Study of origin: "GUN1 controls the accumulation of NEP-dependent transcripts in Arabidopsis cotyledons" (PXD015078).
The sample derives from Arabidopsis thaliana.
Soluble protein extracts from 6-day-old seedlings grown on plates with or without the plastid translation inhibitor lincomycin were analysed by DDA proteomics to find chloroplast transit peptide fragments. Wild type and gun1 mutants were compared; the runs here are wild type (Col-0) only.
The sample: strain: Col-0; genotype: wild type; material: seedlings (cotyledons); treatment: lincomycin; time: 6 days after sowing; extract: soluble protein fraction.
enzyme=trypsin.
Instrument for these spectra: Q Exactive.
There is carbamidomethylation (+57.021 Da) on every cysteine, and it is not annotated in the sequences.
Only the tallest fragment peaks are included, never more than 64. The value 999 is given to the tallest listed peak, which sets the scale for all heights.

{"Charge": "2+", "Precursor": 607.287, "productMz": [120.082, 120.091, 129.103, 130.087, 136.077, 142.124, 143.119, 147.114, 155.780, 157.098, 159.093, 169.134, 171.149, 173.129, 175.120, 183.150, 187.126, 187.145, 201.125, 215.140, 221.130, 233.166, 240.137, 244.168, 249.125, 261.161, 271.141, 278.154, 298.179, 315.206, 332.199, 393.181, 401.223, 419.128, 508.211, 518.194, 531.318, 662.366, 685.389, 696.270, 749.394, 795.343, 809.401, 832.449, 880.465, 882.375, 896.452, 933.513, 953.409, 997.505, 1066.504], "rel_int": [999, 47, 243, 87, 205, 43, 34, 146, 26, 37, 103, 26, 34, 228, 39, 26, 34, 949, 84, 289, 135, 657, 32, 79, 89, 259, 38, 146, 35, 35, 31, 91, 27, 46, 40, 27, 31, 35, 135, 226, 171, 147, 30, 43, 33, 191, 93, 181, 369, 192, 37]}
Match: FLASVGMDDMK
Match confidence: 99%
Next best: none found
Molecular formula: C52H84N12O17S2
Calculated mass: 1212.5519 Da
Matched intensity: 51%
Organism: Arabidopsis thaliana
Residues the ladder does not order: G6-M7
Peak assignments: 147.11 y1, 278.15 y2, 393.18 y3, 508.21 y4, 696.27 y6, 795.34 y7, 882.38 y8, 953.41 y9, 1066.50 y10, 261.16 b2, 332.20 b3, 129.10 y1-H2O, 130.09 y1-NH3, 401.22 b4-H2O, 233.17 a2, 157.10 internal VG, 419.13 internal GMDD, 120.08 imm F